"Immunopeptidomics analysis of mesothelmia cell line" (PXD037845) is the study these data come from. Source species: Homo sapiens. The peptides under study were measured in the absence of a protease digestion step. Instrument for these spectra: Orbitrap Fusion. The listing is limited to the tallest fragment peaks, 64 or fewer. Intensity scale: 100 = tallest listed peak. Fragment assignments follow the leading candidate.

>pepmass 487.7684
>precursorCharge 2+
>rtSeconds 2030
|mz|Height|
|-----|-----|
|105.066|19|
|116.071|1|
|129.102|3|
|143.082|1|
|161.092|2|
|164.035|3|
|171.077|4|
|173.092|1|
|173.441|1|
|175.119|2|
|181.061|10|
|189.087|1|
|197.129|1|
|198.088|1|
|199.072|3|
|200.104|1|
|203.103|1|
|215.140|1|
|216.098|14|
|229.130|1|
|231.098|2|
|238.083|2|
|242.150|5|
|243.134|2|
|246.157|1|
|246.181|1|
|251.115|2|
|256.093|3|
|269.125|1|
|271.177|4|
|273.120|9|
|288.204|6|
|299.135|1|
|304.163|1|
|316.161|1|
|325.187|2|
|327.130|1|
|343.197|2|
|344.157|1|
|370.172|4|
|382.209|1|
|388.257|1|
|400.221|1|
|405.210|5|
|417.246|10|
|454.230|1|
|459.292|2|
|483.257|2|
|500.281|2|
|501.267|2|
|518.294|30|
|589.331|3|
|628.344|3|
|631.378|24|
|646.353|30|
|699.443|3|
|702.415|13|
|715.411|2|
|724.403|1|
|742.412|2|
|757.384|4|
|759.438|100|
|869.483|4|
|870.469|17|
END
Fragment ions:
288.204,y(2)
417.246,y(3)
518.294,y(4)
631.378,y(5)
702.415,y(6)
759.438,y(7)
216.098,b(2)
273.120,b(3)
344.157,b(4)
271.177,y(2)-NH3
400.221,y(3)-NH3
500.281,y(4)-H2O
501.267,y(4)-NH3
343.197,y(6)-NH3^2
742.412,y(7)-NH3
869.483,y(8)-H2O
870.469,y(8)-NH3
198.088,b(2)-H2O
199.072,b(2)-NH3
256.093,b(3)-NH3
327.130,b(4)-NH3
316.161,a(4)
197.129,int. IT-H2O
203.103,int. TE-CO
215.140,int. IT
231.098,int. TE
242.150,int. GAI
Match: SQGAITERL 0.99
Chemical formula: C40H71N13O15
Theoretical neutral mass: 973.5193 Da
Precursor mass error: +3.1 ppm
From protein: Receptor expression-enhancing protein 3 (REEP3, Q6NUK4)
Neutral mass: 973.522 Da
Residues the ladder does not order: S1-Q2, R8-L9